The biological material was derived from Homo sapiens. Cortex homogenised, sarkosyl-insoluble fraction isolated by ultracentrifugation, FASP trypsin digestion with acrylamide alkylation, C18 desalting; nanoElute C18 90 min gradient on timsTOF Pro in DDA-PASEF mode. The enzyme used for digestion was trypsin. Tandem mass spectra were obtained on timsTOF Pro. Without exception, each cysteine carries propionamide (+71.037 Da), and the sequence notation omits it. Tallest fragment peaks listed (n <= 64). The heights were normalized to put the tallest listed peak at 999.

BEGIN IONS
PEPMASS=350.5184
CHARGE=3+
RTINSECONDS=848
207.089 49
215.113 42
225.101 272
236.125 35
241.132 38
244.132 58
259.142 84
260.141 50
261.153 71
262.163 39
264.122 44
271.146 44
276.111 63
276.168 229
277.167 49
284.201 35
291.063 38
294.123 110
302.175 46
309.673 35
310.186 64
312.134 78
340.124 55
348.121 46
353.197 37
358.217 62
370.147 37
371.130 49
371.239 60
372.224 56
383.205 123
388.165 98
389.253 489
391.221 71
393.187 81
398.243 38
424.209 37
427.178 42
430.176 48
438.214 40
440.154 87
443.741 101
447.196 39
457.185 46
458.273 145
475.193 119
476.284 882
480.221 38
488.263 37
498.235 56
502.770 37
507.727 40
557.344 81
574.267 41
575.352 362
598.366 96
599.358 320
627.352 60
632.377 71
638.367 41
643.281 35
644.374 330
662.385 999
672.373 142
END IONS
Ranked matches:
1) YSHSVSLTR: 0.99
Mods: none
Formula: C45H72N14O15
Mass error: +3.1 ppm
Explained intensity: 65%
Bonds covered: 7 of 8
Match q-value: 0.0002
Protein: IgGFc-binding protein (FCGBP, Q9Y6R7)
Species: Homo sapiens
Measured neutral mass: 1048.533 Da
Peaks accounted for: {"207.089": "internal SH-H2O", "225.101": "internal SH", "259.142": "y2-NH3", "276.168": "y2", "312.134": "internal SHS", "370.147": "b3-H2O", "371.239": "y3-H2O", "372.224": "y3-NH3", "388.165": "b3", "389.253": "y3", "391.221": "y7-H2O^2+", "438.214": "b8^2+", "443.741": "y8^2+", "457.185": "b4-H2O", "458.273": "y4-H2O", "475.193": "b4", "476.284": "y4", "557.344": "y5-H2O", "574.267": "b5", "575.352": "y5", "643.281": "b6-H2O", "644.374": "y6-H2O", "662.385": "y6"}